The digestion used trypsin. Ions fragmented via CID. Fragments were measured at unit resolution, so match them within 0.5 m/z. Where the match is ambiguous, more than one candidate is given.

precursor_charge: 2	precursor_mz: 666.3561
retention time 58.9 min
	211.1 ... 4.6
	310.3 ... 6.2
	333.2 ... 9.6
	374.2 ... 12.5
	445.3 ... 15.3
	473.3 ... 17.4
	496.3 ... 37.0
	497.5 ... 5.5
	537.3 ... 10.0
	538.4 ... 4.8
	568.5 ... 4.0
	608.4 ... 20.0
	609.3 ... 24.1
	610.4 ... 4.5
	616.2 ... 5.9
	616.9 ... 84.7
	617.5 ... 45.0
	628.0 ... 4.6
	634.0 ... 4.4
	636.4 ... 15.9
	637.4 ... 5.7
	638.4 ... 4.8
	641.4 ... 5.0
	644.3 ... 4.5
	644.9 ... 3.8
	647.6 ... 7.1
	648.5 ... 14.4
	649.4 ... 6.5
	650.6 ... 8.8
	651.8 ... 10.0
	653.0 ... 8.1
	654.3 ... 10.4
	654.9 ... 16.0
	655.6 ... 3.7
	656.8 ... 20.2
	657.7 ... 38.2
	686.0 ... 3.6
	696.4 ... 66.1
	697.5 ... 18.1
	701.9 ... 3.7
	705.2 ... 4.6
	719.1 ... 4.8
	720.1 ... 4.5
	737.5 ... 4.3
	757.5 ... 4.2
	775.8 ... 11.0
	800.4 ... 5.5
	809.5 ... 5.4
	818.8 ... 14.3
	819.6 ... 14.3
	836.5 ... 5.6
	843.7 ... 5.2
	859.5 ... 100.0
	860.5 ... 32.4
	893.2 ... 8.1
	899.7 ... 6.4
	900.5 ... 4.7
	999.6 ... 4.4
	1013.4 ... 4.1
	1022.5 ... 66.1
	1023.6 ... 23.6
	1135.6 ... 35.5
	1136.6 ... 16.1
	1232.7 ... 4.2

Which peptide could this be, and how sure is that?
VPLYYSLYTGR (0.99)

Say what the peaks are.
y7 = 859.5, y10^2+ = 616.9, y8 = 1022.5, y6 = 696.4, precursor-18^2+ = 657.7, y4 = 496.3, y9 = 1135.6, y7 M+1 = 860.5, y5 = 609.3, y8 M+1 = 1023.6, y6 M+1 = 697.5, b4 = 473.3, y9 M+1 = 1136.6, b5 = 636.4, a4 = 445.3, y3 = 333.2, b3 = 310.3, b5 M+1 = 637.4, b7 = 836.5, y4 M+1 = 497.5, y5 M+1 = 610.4, b8 = 999.6, y10 = 1232.7, y9^2+ = 568.5

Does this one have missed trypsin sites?
No missed sites.

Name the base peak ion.
m/z 859.5 represents y7, namely the last 7 residues (YSLYTGR), charge 1+.

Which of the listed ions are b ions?
b3, b4, b5, b7 and b8.

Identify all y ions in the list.
y3, y4, y5, y6, y7, y8, y9 and y10.